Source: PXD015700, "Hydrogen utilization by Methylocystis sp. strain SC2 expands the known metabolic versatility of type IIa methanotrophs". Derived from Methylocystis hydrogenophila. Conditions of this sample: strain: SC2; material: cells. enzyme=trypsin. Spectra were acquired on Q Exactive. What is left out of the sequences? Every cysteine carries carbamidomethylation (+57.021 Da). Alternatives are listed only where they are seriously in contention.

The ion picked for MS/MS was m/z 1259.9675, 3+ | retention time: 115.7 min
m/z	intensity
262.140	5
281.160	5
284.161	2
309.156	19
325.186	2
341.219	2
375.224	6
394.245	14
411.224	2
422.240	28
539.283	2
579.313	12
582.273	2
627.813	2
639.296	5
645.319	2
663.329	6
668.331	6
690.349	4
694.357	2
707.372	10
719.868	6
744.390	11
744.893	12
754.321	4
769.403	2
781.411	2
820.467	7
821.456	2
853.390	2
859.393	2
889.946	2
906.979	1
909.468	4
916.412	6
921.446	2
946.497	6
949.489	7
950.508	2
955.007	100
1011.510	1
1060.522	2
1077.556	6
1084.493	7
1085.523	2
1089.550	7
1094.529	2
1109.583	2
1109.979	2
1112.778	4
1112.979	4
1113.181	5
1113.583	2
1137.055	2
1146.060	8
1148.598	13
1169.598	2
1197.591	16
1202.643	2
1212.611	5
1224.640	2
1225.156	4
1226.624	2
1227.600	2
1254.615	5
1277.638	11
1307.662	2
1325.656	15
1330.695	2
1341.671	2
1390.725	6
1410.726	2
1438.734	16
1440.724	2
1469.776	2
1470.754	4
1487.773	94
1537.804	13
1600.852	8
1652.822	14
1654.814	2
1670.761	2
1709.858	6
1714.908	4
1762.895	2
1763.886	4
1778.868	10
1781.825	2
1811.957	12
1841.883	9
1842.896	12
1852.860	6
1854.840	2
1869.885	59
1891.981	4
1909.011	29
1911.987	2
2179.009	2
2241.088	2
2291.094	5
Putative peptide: VTTFGESHGPALGAIVDGCPPNIPLEAQEIQGFLDK (99%)
Monoisotopic mass: 3776.8720 Da
Share of listed intensity explained: 82%
Bond coverage: 25 of 35
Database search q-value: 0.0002
Protein: Chorismate synthase (aroC, A0A3G8M6P7)
Protein positions: 12-47
Observed mass: 3776.881 Da
Residues whose order the peaks leave open: V1-H8, P10-A11, G32-F33, D35-K36
Fragment ions: 955.007 = y17^2+, 1487.773 = y13, 1869.885 = b19, 1909.011 = y17, 422.240 = int. PPNI, 309.156 = int. PPN, 1438.734 = b15, 1197.591 = b12, 1325.656 = b14, 1652.822 = b17, 1537.804 = b16, 1148.598 = y10, 1811.957 = y16, 1842.896 = a19 iso1, 579.313 = y5, 744.893 = y13^2+ iso1, 744.390 = y13^2+, 1277.638 = y11, 707.372 = y6, 1841.883 = a19, 1146.060 = b23^2+, 1600.852 = y14, 1084.493 = b11, 820.467 = y7, 949.489 = y8, 375.224 = y3, 719.868 = b15^2+, 663.329 = b14^2+, 916.412 = b9, 1390.725 = y12, 1709.858 = b18, 1077.556 = y9, 946.497 = y17-NH3^2+, 262.140 = y2, 2291.094 = b23, 281.160 = y5-H2O^2+, 1254.615 = b13, 1470.754 = y13-NH3, 1714.908 = y15, 1891.981 = y17-NH3, 690.349 = y6-NH3, 1469.776 = y13-H2O, 859.393 = b8, 411.224 = int. PLEA, 2241.088 = y20, 627.813 = b13^2+, 539.283 = y9^2+, 769.403 = b16^2+, 1169.598 = a12, 1137.055 = b23-H2O^2+, 284.161 = b3-H2O, 1060.522 = y9-NH3, 325.186 = int. PNI, 1226.624 = a13, 341.219 = int. GAIV